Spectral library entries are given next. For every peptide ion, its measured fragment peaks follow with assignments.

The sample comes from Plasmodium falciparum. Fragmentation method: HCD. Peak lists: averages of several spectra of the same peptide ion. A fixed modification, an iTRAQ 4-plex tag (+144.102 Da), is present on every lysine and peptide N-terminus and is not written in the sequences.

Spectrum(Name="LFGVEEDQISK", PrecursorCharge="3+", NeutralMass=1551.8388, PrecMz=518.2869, peak_list=[(1062.528,41,"b8"),(951.496,28),(934.469,80,"b7"),(819.442,73,"b6"),(690.398,213,"b5"),(619.394,24,"y4"),(602.367,97,"y4-NH3"),(561.355,290,"b4"),(533.360,124,"a4"),(491.334,238,"y3"),(462.286,312,"b3"),(405.263,76,"b2"),(404.301,60),(388.270,42),(378.249,999,"y2"),(376.246,46),(360.238,35,"y2-H2O"),(356.111,47),(338.100,27),(312.157,25),(301.196,48,"y4-H2O(2+)"),(299.063,68),(291.216,385,"y1"),(259.094,34,"internal EE"),(258.194,103,"b1"),(245.078,35,"internal ED"),(244.094,87,"internal DQ"),(241.083,77,"internal EE-H2O"),(230.199,50,"a1"),(228.183,35),(227.067,96,"internal ED-H2O"),(226.083,28),(199.072,28),(197.129,57),(145.109,225,"tag ion"),(136.076,60),(133.061,46),(129.103,26),(129.066,26),(110.072,40)])
Probability correct: 99%

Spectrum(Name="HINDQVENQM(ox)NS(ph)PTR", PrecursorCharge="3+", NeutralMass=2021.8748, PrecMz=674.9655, peak_list=[(1162.406,105),(1154.438,146,"y9-H2O"),(1043.387,262,"y8"),(980.493,222,"b7"),(963.173,92),(912.324,93,"y7-NH3"),(881.427,124),(851.443,343,"b6"),(823.441,109,"a6"),(801.292,207,"y6"),(752.375,999,"b5"),(729.765,92),(659.304,172),(650.595,121),(650.367,701),(650.119,430),(649.872,158),(642.045,160),(641.348,105),(624.320,480,"b4"),(611.794,105,"b9(2+)"),(593.767,91),(556.279,210,"y5-H3PO4"),(520.295,126),(519.299,182),(494.828,95),(456.179,94,"y7-H2O(2+)"),(442.239,113,"y4-H3PO4"),(426.224,122,"b6(2+)"),(412.230,117),(403.710,101),(395.251,197,"b2"),(376.692,856,"b5(2+)"),(373.218,291,"y3"),(362.693,290),(337.197,97),(321.176,365),(312.662,176,"b4(2+)"),(291.213,184),(175.117,195,"y1")])
Probability correct: 98%

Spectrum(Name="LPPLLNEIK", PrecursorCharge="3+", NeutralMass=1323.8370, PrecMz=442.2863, peak_list=[(647.390,90,"y4"),(630.362,56,"y4-NH3"),(565.386,223,"b4"),(537.391,58,"a4"),(535.327,35,"internal PPLLN"),(533.345,65,"y3"),(515.334,83,"y3-H2O"),(421.284,113,"internal PPLL"),(404.301,390,"y2"),(393.289,62),(355.248,102,"b2"),(348.238,30),(329.233,49),(312.157,32),(308.198,478,"internal PPL"),(301.201,29),(291.216,999,"y1"),(289.213,31),(280.203,118),(258.194,125,"b1"),(246.194,55),(244.094,80,"internal NE"),(230.199,47,"a1"),(228.183,29),(228.135,46,"internal LN"),(226.654,28),(226.084,68,"internal NE-H2O"),(216.148,29),(216.099,60,"internal NE-CO"),(211.145,41,"internal PL"),(197.130,40),(195.114,65,"internal PP"),(183.150,38,"internal PL-CO"),(167.119,33,"internal PP-CO"),(164.130,40),(145.108,152,"tag ion"),(136.076,56),(129.103,28),(110.072,28),(102.055,62,"imm(E)")])
Probability correct: 99%